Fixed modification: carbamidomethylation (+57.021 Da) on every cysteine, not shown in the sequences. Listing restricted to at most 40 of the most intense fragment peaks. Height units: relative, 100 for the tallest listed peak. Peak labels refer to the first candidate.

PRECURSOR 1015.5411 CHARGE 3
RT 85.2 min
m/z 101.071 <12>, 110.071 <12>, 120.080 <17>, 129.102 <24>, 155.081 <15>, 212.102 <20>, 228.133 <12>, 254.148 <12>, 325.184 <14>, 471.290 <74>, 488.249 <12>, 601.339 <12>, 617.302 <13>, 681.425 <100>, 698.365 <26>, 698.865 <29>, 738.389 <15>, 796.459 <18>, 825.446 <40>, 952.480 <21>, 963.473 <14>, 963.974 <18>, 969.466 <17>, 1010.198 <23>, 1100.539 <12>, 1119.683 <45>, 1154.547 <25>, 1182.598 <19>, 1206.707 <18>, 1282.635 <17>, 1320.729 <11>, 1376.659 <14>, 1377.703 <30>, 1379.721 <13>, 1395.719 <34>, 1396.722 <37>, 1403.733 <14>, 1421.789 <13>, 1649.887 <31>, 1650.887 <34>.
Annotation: y_4 (471.29); y_6 (681.43); y_7 (796.46); y_10 (1119.68); y_11 (1206.71); y_12 (1320.73); y_13 (1421.79); y_15 (1649.89); y_15++ (825.45); b_2 (155.08); b_3 (254.15); b_5 (488.25); b_6 (601.34); b_7 (738.39); b_9 (952.48); b_11 (1154.55); b_12 (1282.64); b_13 (1395.72); b_13++ (698.37); b_18++ (963.47); b_22++ (1182.60); y_1-H2O (129.10); b_13-H2O (1377.70); internal PN (212.10); internal NL (228.13); internal LPN (325.18); immonium H (110.07); b_13++ isotope (698.87); b_18++ isotope (963.97); b_13 isotope (1396.72); y_15 isotope (1650.89)
First choice: GPVYALHDVSDKIPMTNSPILDPLPNLK
ID confidence: 0.99
Chemical formula: C138H222N34O41S
Theoretical neutral mass: 3043.6052 Da
Error: -1.2 ppm
Matched intensity: 86%
Bonds covered: 16 of 27
Protein's organism: Homo sapiens
Order not fixed by the main ion series: G1-P2, Y4-A5, D8-V9, S10-D11, P14-M15, P19-L21, P23-L24, P25-K28

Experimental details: Sampled organism(s): Homo sapiens. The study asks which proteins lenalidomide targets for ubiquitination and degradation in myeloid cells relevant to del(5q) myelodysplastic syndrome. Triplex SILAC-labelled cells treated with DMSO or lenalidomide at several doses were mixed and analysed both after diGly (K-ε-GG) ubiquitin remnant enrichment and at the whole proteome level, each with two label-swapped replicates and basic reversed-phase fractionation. The sample: extract: whole proteome; method: triplex SILAC (light/medium/heavy), basic reversed-phase fractionation, Q Exactive; silac mix: light lenalidomide 1 uM, medium lenalidomide 10 uM, heavy DMSO; fraction: 22. The protease used was trypsin. Acquired with HCD fragmentation.